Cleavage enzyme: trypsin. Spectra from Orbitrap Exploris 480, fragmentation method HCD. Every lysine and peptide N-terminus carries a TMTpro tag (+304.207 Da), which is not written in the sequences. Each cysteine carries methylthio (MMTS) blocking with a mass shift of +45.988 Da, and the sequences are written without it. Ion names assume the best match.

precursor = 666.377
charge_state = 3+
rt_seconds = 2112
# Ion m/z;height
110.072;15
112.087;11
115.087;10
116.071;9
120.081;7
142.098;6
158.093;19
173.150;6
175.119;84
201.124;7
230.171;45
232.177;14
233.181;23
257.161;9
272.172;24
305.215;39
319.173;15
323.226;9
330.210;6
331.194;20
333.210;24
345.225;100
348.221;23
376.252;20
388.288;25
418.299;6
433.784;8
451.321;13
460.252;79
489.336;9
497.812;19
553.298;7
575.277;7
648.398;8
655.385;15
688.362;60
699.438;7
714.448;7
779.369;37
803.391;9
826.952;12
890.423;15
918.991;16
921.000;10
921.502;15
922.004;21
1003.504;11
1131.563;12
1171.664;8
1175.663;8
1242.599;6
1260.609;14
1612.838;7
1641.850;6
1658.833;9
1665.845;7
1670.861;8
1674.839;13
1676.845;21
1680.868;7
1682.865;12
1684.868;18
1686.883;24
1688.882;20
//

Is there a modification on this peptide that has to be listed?
No, nothing to report.

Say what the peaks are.
175.119: y1 +R; 345.225: y3 +AV; 460.252: y4 +D; 575.277: y5 +D; 688.362: y6 +I; 803.391: y7 +D; 890.423: y8 +S; 1003.504: y9 +I; 1131.563: y10 +Q; 1260.609: y11 +E; 433.784: b2++ +KE; 497.812: b3++ +Q; 655.385: b6++ +ISD; 826.952: b9++ +IDD; 158.093: y1-NH3; 257.161: y2-NH3; 1242.599: y11-H2O; 201.124: internal-IS; 112.087: imm. R-NH3; 305.215: intact tag

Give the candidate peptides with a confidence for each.
KEQISDIDDAVR (99%)